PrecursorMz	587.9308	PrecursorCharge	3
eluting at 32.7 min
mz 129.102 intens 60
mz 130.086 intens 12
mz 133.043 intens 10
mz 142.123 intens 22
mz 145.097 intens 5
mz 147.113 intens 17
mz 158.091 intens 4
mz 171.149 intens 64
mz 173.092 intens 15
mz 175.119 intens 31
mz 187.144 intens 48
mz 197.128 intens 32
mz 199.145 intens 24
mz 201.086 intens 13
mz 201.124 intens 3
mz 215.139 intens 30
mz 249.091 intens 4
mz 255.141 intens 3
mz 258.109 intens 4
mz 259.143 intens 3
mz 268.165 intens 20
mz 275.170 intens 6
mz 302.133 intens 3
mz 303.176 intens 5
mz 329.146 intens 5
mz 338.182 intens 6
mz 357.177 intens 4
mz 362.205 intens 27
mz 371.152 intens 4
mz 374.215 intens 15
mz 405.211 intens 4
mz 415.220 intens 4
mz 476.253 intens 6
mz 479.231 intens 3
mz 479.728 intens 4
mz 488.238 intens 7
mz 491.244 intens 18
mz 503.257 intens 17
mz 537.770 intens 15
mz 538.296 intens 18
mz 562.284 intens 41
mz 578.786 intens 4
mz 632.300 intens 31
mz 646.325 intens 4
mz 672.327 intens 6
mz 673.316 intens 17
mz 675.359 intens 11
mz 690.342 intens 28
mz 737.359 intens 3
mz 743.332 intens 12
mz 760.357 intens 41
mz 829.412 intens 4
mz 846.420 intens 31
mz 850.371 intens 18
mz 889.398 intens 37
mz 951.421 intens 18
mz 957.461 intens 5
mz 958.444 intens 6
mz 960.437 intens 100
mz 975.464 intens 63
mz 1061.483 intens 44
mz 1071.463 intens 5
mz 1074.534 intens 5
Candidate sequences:
* FKEASTM[Oxidation]TC[Carbamidomethyl]QAESGAK (99%)
Molecular formula: C71H116N20O28S2 | Mass error: -0.2 ppm | Matched intensity: 28% | Order not shown by the fragments: F1-E3, S5-M7, G14-A15
Assigned peaks: {"129.10": "y1-H2O", "130.09": "y1-NH3", "133.04": "immonium C(cam)", "147.11": "y1", "173.09": "y4-NH3++", "201.12": "y2-NH3", "259.14": "b2-NH3", "275.17": "y3", "329.15": "int QAE", "362.21": "y4", "405.21": "b3", "476.25": "b4", "491.24": "y5", "562.28": "y6", "646.33": "b6-H2O", "672.33": "y7-H2O", "673.32": "y7-NH3", "690.34": "y7", "850.37": "y8", "951.42": "y9"}
Probable second peptide in the scan: ITAEQEEAQR (2+, m/z 587.79): y1 175.12, b2 215.14, y2 303.18, y3 374.22, b4 415.22, y4 503.26, y5 632.30, y6 760.36, y7 889.40, y8 960.44, y9 1061.48

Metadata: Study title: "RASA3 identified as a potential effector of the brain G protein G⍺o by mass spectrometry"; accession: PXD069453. In terms of species, the sample is from Mus musculus. Proteins were subjected to digestion with trypsin. The instrument was Q Exactive Plus.